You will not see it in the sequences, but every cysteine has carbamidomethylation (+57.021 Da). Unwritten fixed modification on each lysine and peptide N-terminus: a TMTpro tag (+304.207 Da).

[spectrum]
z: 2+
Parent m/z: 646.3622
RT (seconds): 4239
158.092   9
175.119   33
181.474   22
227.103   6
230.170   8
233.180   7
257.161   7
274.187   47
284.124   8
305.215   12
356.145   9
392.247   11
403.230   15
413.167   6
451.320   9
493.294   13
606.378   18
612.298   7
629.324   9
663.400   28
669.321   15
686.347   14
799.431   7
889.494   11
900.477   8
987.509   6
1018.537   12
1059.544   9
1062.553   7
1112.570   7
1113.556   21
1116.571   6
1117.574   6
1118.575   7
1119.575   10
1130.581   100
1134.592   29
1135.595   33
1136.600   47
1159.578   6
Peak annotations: 158.092 y1-NH3 | 175.119 y1 | 227.103 internal PE | 257.161 y2-NH3 | 274.187 y2 | 284.124 internal GPE | 305.215 cleaved tag | 356.145 internal PEE | 392.247 b1 | 403.230 y3 | 413.167 internal GPEE | 493.294 b2 | 606.378 b3 | 612.298 y5-NH3 | 629.324 y5 | 663.400 b4 | 669.321 y6-NH3 | 686.347 y6 | 799.431 y7 | 889.494 b6 | 900.477 y8 | 1018.537 b7
Assignment: STLGPEEVR
Confidence: 0.99
Runners-up: none close
PTMs: only the fixed ones
Formula: C49[13C]7H95N13[15N]2O19
Theoretical neutral mass: 1290.7104 Da
Bond coverage: 7 of 8
Observed mass: 1290.710 Da
Residues whose order the peaks leave open: P5-E6

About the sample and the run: The study's record names Homo sapiens and Mus musculus. Sample details: run type: fraction series; material: hippocampus; tmt channels: wild type and Crbn knockout mice (4 each); fraction: 10. The sample was digested using trypsin. Instrument: Orbitrap Eclipse; fragmentation: HCD.